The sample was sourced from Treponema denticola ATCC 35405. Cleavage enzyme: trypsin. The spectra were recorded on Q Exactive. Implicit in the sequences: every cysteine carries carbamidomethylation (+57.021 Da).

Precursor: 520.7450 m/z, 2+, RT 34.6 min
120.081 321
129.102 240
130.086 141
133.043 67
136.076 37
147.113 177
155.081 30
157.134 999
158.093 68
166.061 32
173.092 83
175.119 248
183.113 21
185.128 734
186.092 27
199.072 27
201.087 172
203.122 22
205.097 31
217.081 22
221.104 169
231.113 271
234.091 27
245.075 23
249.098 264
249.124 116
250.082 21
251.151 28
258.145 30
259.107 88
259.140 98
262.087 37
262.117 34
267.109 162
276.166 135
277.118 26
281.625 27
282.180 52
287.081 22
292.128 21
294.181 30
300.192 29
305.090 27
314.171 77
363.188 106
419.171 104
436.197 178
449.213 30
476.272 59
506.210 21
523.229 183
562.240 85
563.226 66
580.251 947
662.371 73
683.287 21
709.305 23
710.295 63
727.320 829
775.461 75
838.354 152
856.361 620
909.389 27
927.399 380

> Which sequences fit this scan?
  LAEFGSCTR - very strong, 99%

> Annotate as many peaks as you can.
157.134 -> a2, 580.251 -> y5, 727.320 -> y6, 185.128 -> b2, 856.361 -> y7, 927.399 -> y8, 120.081 -> imm(F), 175.119 -> y1, 523.229 -> y4, 436.197 -> y3, 201.087 -> internal AE, 838.354 -> y7-18, 276.166 -> y2, 249.124 -> internal EF-28, 419.171 -> y3-17, 259.140 -> y2-17, 259.107 -> internal EF-18, 562.240 -> y5-18, 173.092 -> internal AE-28, 314.171 -> b3, 158.093 -> y1-17, 133.043 -> imm(C(cam)), 563.226 -> y5-17, 710.295 -> y6-17, 262.087 -> internal CT, 262.117 -> y4^2, 205.097 -> internal FG, 234.091 -> internal CT-28, 909.389 -> y8-18, 305.090 -> internal GSC, 281.625 -> y5-18^2, 277.118 -> internal EF, 709.305 -> y6-18, 287.081 -> internal GSC-18, 292.128 -> internal FGS

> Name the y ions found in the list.
y1, y2, y3, y4, y5, y6, y7 and y8.

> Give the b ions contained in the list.
b2 and b3.

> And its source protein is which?
Threonine--tRNA ligase (thrS, Q73NR2), residues 297 to 305.

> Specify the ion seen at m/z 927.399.
The ion y8 gives the peak at m/z 927.399; it corresponds to the last 8 residues (AEFGSCTR), charge 1+.